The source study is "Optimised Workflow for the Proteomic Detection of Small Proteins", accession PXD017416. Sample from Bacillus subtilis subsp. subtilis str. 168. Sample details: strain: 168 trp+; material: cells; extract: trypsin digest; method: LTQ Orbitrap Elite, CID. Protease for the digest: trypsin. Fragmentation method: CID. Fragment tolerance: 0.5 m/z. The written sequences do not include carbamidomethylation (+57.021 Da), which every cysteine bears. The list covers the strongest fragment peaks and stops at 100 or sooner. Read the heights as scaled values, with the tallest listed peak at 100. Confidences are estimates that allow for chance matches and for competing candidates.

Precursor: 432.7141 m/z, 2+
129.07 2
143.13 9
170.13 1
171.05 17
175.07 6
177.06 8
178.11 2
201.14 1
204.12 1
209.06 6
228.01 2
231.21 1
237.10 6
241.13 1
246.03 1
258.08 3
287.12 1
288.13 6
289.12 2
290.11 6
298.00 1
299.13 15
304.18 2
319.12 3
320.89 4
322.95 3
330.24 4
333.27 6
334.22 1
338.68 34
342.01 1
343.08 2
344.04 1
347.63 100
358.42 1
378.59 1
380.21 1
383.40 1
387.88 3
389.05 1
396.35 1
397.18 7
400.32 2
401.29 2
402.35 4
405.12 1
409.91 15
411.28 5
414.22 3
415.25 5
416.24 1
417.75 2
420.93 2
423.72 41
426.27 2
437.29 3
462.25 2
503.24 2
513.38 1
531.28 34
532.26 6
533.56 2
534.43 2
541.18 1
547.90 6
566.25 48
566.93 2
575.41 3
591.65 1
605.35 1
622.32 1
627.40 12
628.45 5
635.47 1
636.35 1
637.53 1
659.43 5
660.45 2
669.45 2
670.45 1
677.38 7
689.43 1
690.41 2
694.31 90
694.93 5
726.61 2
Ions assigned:
143.13  a2
171.05  b2
175.07  y1
290.11  y2
299.13  b3
338.68  y5-18^2+
347.63  y5^2+
397.18  y6^2+
423.72  p-18^2+
437.29  y3
566.25  y4
690.41  b6
694.31  y5
Interpretation: AVQEFDR - 0.99
Modifications: none; Molecular formula: C37H57N11O13; Calculated mass: 863.4137 Da; Error: -0.1 ppm; Share of listed intensity explained: 61%; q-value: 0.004; Measured neutral mass: 863.414 Da; Peptide ends: one end was not made by the enzyme